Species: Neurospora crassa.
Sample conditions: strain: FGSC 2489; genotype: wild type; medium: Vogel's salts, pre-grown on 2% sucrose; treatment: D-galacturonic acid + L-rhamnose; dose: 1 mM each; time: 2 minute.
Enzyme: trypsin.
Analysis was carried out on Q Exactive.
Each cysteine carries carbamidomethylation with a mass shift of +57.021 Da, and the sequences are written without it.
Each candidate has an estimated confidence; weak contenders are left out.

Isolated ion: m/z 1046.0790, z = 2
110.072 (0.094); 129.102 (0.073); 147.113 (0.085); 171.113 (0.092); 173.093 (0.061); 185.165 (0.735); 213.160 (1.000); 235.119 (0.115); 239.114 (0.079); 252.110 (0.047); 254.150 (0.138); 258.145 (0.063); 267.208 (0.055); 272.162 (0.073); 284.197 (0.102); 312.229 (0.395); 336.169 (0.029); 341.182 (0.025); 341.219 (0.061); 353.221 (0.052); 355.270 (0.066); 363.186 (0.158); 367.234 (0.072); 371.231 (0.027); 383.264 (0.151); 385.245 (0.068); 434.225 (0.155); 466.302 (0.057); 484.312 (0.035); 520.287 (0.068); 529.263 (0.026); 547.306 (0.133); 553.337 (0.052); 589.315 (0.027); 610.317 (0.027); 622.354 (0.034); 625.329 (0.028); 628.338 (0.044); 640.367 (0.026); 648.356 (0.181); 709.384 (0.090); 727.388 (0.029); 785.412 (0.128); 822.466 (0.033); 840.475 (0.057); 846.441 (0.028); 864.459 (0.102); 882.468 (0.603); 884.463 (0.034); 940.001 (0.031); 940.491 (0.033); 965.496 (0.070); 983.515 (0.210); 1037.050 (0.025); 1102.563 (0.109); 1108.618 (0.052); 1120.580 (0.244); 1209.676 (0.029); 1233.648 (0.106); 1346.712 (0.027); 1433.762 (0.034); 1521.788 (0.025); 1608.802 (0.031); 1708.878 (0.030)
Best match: VIVATSSSLIHTPHTLASEK (prob. 99%)
Intensity explained: 88%
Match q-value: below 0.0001
Protein: 5-methyltetrahydropteroyltriglutamate--homocysteine S-methyltransferase (met-8, Q1K5P6)
Position in protein: 325-344
Neutral mass: 2090.143 Da
Stretches of unproven order: V1-I2, S8-L9, S18-E19
Ion assignments: 213.160 = b2, 185.165 = a2, 882.468 = y8, 312.229 = b3, 1120.580 = y10, 983.515 = y9, 648.356 = y6, 363.186 = y3, 434.225 = y4, 383.264 = b4, 254.150 = int VAT-H2O, 547.306 = y5, 785.412 = y7, 235.119 = int PH, 1102.563 = y10-H2O, 1233.648 = y11, 864.459 = y8-H2O, 284.197 = int IVA, 110.072 = imm(H), 171.113 = int VA, 147.113 = y1, 239.114 = int HT, 129.102 = y1-H2O, 272.162 = int VAT, 965.496 = y9-H2O, 385.245 = int IVAT, 520.287 = int PHTLA, 355.270 = a4, 258.145 = y2-H2O, 173.093 = int AT, 840.475 = b9-H2O, 466.302 = b5-H2O, 553.337 = b6-H2O, 1108.618 = b11, 484.312 = b5, 1433.762 = y13, 940.001 = y18++, 1708.878 = y16, 1209.676 = b12, 727.388 = b8-H2O, 846.441 = y16-NH3++, 640.367 = b7-H2O, 1037.050 = precursor-H2O++